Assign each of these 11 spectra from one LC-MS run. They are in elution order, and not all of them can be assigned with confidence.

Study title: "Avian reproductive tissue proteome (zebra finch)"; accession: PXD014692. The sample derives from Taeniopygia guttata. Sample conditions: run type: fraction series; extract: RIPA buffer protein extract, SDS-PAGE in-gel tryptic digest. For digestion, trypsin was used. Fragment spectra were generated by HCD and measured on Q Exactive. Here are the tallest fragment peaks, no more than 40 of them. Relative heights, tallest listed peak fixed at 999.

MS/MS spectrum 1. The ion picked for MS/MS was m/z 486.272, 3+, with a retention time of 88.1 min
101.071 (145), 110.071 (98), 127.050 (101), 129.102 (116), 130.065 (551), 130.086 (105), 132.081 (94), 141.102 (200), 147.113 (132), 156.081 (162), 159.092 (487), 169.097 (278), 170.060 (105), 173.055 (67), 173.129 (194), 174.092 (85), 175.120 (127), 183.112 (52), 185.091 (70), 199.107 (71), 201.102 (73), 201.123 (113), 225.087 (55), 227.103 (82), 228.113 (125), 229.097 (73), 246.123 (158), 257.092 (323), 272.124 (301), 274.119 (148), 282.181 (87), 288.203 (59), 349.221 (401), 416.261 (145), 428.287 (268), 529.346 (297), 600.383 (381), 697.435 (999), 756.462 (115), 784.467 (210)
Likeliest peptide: GDVTTQVSLQPALK
How sure: 0.90
Mods: none
Explained intensity: 16%
Ion assignments: {"101.071": "immonium Q", "129.102": "y1-H2O", "130.086": "y1-NH3", "147.113": "y1", "173.055": "b2", "272.124": "b3", "428.287": "y4", "756.462": "y7"}

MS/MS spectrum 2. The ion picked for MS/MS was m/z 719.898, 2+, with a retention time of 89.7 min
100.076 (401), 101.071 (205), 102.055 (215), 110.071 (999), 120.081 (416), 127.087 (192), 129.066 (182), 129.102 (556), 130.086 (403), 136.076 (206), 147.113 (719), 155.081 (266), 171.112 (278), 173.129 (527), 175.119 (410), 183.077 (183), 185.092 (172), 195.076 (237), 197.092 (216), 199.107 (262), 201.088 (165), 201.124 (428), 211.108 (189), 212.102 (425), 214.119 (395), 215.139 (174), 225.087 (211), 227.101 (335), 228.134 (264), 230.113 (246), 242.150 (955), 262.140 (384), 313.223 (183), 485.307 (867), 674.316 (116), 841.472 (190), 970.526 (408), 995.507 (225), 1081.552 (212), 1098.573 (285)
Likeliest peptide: AGIVQEDIQPAGLK
How sure: 0.99
Mods: none
Explained intensity: 38%
Ion assignments: {"101.071": "a2", "102.055": "immonium E", "129.066": "b2", "129.102": "y1-H2O", "130.086": "y1-NH3", "147.113": "y1", "242.150": "b3", "485.307": "y5", "841.472": "y8", "970.526": "y9", "1081.552": "y10-NH3", "1098.573": "y10"}

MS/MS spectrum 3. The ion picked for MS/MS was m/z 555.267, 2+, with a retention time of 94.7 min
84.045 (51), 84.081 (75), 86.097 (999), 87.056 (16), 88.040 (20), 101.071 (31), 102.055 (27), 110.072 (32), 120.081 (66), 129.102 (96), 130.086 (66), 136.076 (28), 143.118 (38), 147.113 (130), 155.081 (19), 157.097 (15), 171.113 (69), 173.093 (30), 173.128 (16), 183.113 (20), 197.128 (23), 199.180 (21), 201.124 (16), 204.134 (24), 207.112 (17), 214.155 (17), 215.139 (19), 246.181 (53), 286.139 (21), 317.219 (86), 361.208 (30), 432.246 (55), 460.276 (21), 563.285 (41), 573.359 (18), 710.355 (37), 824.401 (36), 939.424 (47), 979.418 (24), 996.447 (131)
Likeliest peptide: IGDNFMDGLK
How sure: 0.99
Mods: none
Explained intensity: 80%
Ion assignments: {"84.081": "immonium K-NH3", "86.097": "immonium L/I", "87.056": "immonium N", "88.040": "immonium D", "120.081": "immonium F", "129.102": "y1-H2O", "130.086": "y1-NH3", "143.118": "a2", "147.113": "y1", "171.113": "b2", "286.139": "b3", "317.219": "y3", "432.246": "y4", "563.285": "y5", "710.355": "y6", "824.401": "y7", "939.424": "y8", "979.418": "y9-NH3", "996.447": "y9"}

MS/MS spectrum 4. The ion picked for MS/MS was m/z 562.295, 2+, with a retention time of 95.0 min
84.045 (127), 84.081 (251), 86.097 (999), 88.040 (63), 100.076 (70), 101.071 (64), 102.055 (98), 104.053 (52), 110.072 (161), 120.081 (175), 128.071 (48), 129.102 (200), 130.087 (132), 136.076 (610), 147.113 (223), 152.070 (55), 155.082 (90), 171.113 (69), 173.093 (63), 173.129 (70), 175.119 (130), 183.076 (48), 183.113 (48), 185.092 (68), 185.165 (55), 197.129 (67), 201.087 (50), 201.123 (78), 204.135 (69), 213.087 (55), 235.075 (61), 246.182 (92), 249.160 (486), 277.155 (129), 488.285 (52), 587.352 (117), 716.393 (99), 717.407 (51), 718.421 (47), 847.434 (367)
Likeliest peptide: YIMEVEIAR
How sure: 0.99
Mods: none
Explained intensity: 56%
Ion assignments: {"84.045": "immonium E-H2O", "86.097": "immonium L/I", "102.055": "immonium E", "104.053": "immonium M", "136.076": "immonium Y", "175.119": "y1", "249.160": "a2", "277.155": "b2", "488.285": "y4", "587.352": "y5", "716.393": "y6", "847.434": "y7"}

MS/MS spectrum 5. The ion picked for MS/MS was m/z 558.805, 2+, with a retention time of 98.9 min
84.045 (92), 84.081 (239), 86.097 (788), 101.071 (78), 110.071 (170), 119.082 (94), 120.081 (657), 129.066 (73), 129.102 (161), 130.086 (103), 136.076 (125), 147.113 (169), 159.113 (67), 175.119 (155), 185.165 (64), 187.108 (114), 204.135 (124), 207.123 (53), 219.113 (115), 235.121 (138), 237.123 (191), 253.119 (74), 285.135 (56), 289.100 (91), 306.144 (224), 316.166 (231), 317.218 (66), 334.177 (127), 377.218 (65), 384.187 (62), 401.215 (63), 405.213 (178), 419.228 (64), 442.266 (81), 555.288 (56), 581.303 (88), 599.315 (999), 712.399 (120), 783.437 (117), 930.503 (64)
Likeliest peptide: VSFAIPTPER
How sure: 0.99
Mods: none
Explained intensity: 67%
Ion assignments: {"84.045": "immonium E-H2O", "86.097": "immonium L/I", "120.081": "immonium F", "159.113": "a2", "175.119": "y1", "187.108": "b2", "219.113": "internal-FA", "306.144": "internal-SFA", "316.166": "b3-H2O", "334.177": "b3", "377.218": "a4", "384.187": "y3-NH3", "401.215": "y3", "405.213": "b4", "419.228": "internal-SFAI", "581.303": "y5-H2O", "599.315": "y5", "712.399": "y6", "783.437": "y7", "930.503": "y8"}

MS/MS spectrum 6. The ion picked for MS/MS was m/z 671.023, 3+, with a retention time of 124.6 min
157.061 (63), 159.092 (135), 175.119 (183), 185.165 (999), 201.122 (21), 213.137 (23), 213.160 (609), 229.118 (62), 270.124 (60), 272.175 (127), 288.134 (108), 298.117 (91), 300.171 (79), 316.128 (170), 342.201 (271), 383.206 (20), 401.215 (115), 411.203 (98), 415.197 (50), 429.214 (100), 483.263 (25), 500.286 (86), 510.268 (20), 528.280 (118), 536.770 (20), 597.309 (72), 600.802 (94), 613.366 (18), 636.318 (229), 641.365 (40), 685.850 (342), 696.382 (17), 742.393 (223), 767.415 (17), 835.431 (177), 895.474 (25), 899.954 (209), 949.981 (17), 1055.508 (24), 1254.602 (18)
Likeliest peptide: LVEWIVAQC[+57.0215]GAAVGRPER
How sure: 0.99
Mods: carbamidomethylation on C9
Explained intensity: 96%
Ion assignments: {"159.092": "immonium W", "175.119": "y1", "185.165": "a2", "201.122": "internal-VE-CO", "213.160": "b2", "229.118": "internal-VE", "272.175": "internal-WI-CO", "288.134": "internal-EW-CO", "298.117": "internal-EW-H2O", "300.171": "internal-WI", "316.128": "internal-EW", "342.201": "b3", "383.206": "y3-H2O", "401.215": "y3", "411.203": "internal-EWI-H2O", "415.197": "internal-VEW", "429.214": "internal-EWI", "500.286": "a4", "510.268": "b4-H2O", "528.280": "b4", "536.770": "y10^2+", "597.309": "y5-NH3", "600.802": "y11^2+", "636.318": "y12^2+", "641.365": "b5", "685.850": "y13^2+", "696.382": "y6-NH3", "742.393": "y14^2+", "767.415": "y7-NH3", "835.431": "y15^2+", "895.474": "y9-NH3", "899.954": "y16^2+", "1055.508": "y10-NH3", "1254.602": "y12-NH3"}

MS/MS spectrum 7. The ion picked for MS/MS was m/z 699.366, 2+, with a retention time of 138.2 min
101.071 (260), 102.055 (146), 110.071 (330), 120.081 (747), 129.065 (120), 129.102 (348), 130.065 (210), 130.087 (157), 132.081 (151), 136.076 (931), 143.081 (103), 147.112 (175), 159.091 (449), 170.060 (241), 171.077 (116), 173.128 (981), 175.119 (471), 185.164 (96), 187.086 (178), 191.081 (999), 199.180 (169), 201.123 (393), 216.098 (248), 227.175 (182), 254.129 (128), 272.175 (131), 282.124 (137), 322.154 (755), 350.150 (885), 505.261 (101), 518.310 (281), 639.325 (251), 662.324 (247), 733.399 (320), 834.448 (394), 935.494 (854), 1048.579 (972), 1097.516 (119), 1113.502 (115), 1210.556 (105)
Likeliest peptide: YWLTTSQPVFR
How sure: 0.99
Mods: none
Explained intensity: 54%
Ion assignments: {"101.071": "immonium Q", "120.081": "immonium F", "136.076": "immonium Y", "159.091": "immonium W", "175.119": "y1", "216.098": "internal-SQ", "322.154": "a2", "350.150": "b2", "518.310": "y4", "733.399": "y6", "834.448": "y7", "935.494": "y8", "1048.579": "y9"}

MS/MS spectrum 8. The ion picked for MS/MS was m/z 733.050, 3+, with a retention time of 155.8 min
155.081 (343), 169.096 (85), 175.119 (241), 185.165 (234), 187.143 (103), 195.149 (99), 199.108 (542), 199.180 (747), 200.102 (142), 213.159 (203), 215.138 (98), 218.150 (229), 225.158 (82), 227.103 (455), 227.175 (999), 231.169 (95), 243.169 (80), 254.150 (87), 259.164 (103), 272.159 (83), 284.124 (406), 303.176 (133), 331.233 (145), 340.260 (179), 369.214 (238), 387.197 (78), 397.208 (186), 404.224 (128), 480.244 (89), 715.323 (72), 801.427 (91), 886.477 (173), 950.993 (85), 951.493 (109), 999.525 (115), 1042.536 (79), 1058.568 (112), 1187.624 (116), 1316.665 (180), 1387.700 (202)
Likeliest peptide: GAAPEGLTLAEEEELRAELAK
How sure: 0.99
Mods: none
Explained intensity: 20%
Ion assignments: {"200.102": "b3", "218.150": "y2", "331.233": "y3", "801.427": "y14^2+", "886.477": "y16^2+", "950.993": "y17^2+", "951.493": "y17^2+ 13C", "999.525": "y18^2+", "1187.624": "y10", "1316.665": "y11", "1387.700": "y12"}

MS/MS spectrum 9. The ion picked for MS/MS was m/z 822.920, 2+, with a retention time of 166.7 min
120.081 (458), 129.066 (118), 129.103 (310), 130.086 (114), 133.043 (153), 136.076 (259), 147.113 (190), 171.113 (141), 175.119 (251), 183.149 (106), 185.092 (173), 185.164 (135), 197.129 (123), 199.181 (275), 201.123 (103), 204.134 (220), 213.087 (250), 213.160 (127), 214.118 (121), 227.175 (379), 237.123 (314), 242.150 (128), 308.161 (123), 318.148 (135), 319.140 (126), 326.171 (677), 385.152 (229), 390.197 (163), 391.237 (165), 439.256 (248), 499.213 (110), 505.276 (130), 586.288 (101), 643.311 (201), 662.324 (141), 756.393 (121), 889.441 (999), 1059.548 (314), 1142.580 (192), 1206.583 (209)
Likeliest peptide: DPLLM[+15.9949]GIPASENPFK
How sure: 0.99
Mods: oxidation on M5
Explained intensity: 68%
Ion assignments: {"120.081": "immonium F", "129.103": "y1-H2O", "130.086": "y1-NH3", "147.113": "y1", "171.113": "internal-GI", "185.092": "a2", "199.181": "internal-LL-CO", "213.087": "b2", "227.175": "internal-LL", "308.161": "b3-H2O", "318.148": "internal-LM[+15.9949]G", "326.171": "b3", "391.237": "y3", "439.256": "b4", "499.213": "internal-PASEN", "505.276": "y4", "586.288": "b5", "643.311": "b6", "756.393": "b7", "889.441": "y8", "1059.548": "y10", "1142.580": "y11-CH4SO", "1206.583": "y11"}

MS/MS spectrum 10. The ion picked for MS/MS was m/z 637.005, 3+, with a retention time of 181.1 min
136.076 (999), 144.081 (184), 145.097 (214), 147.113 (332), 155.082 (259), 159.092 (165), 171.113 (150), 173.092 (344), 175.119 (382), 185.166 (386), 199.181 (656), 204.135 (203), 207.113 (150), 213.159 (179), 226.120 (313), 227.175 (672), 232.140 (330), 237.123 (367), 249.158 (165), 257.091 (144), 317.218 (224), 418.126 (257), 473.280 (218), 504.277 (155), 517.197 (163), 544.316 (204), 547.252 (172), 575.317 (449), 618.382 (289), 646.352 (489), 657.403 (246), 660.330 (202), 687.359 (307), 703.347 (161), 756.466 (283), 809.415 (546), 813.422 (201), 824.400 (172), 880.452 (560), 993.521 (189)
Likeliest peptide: ATATAASAVATLAYAAEVTR
How sure: 0.90
Mods: none
Explained intensity: 40%
Ion assignments: {"136.076": "immonium Y", "145.097": "a2", "155.082": "b2-H2O", "171.113": "internal-AV", "173.092": "b2", "175.119": "y1", "226.120": "b3-H2O", "504.277": "y4", "575.317": "y5", "646.352": "y6", "809.415": "y7", "880.452": "y8"}

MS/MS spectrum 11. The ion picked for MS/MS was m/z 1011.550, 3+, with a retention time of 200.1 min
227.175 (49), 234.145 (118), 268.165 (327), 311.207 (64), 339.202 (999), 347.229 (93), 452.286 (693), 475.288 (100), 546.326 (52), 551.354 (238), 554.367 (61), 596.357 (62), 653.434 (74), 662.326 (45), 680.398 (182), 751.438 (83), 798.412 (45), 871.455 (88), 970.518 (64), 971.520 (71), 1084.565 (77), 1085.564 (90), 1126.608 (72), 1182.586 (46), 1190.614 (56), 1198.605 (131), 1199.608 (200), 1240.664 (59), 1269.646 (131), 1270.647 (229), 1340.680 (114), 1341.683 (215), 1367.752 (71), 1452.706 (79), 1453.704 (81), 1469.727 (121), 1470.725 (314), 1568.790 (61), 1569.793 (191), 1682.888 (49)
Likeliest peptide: KVAAALVEAANNVDDLAGALSKLSDLHAQK
How sure: 0.60
Ion assignments: {"554.367": "b6", "596.357": "y5", "653.434": "b7", "798.412": "y7", "1126.608": "y10", "1190.614": "y23^2+", "1367.752": "y13"}